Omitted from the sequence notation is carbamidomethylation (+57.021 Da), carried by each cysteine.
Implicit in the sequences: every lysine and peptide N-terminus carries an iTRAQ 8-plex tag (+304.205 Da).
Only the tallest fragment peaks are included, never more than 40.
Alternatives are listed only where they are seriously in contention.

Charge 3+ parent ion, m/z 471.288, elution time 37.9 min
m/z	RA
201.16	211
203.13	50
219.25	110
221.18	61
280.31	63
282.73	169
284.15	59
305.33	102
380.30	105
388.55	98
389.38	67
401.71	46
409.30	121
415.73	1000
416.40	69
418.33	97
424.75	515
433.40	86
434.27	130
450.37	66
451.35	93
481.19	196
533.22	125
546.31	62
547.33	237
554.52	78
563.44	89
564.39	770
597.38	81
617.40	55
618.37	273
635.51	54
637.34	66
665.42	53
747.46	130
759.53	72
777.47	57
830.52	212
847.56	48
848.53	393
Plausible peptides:
1. IEETALK, 35%
2. ELAETIK, 25%
3. ELTEAIK, 20%
4. something unlisted, 20%
Another sequence also explains some of the peaks.
Fragment ions for the first candidate: y2(2+) = 282.73 | b4-18(2+) = 380.30 | b5-18(2+) = 415.73 | b1 = 418.33 | b5(2+) = 424.75 | y5(2+) or y1-18 = 433.40 | y1-17 = 434.27 | y1 = 451.35 | b6(2+) = 481.19 | b2 = 547.33 | y2 = 564.39 | y3-18 = 617.40 | y3-17 = 618.37 | y3 = 635.51 | b4-18 = 759.53 | b4 = 777.47 | b5-18 = 830.52 | y5-18 = 847.56 | b5 = 848.53

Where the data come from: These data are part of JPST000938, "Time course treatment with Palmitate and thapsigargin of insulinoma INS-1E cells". The sample derives from Rattus rattus. Recorded for this sample: material: INS-1E insulinoma cells; strain: INS-1E. Proteolytic enzyme: trypsin. The measurements used LTQ Orbitrap Velos as the mass spectrometer and CID for fragmentation. Expect fragment mass errors of up to 0.5 m/z.